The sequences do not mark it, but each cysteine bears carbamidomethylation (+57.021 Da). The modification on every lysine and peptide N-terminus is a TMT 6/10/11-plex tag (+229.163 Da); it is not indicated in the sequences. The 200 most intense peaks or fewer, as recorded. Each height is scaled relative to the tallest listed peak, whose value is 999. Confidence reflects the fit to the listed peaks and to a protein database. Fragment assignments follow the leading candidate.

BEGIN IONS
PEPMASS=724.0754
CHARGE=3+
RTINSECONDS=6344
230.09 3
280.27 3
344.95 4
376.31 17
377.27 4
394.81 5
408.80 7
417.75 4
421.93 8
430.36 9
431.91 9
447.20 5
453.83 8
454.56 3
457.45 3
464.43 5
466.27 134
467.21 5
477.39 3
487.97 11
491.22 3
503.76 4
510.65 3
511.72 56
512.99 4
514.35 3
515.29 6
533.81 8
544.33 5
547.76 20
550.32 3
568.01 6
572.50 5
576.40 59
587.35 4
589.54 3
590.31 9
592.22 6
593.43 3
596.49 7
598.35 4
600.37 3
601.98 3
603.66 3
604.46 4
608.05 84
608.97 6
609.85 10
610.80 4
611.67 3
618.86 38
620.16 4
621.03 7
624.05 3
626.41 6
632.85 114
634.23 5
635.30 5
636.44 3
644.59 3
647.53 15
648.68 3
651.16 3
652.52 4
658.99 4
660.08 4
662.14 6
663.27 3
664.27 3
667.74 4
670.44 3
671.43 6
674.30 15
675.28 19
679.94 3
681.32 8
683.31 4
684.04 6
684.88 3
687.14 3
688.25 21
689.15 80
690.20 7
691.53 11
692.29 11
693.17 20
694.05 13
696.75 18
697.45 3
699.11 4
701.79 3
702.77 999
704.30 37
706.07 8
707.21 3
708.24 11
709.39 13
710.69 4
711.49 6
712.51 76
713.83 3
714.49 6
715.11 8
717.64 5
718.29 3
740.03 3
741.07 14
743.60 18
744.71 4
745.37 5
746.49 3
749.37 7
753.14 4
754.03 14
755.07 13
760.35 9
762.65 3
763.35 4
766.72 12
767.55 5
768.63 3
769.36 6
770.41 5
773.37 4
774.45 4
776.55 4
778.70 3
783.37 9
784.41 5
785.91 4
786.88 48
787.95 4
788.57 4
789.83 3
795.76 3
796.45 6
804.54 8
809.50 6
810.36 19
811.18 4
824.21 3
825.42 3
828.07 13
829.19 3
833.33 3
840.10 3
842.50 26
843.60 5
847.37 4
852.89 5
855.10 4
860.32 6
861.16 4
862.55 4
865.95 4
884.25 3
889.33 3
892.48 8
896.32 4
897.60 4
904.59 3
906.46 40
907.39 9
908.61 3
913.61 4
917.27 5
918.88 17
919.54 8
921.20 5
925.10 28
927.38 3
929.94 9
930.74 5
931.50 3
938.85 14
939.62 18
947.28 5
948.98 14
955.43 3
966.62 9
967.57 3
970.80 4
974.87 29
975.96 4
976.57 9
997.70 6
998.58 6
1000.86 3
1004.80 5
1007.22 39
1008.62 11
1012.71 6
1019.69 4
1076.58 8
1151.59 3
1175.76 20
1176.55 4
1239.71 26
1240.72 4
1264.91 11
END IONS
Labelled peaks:
466.27 b4^2
632.85 b7^2
576.40 b6^2
906.46 y7
1239.71 y10
688.25 b2
547.76 b5^2
907.39 y7 M+1
1240.72 y10 M+1
Best match: KTQDYGLPFM(ox)QLVR (almost certain)
PTMs: oxidation on M10; Elemental formula: C93[13C]8H162N22[15N]2O26S; Calculated mass: 2169.2022 Da; Intensity explained: 14%; Bonds covered: 5 of 13; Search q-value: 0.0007; Protein: MFS transporter (PAPYR_7197, A0ABQ8UI42); Residues: 300-313

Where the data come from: Sample origin: Paratrimastix pyriformis. Conditions of this sample: material: cells; tmt channels: differential centrifugation subcellular fractions (LOPIT). The proteins had been digested by trypsin. MS instrument: Orbitrap Fusion | fragmentation: CID. MS2 resolution: low (0.5 m/z tolerance).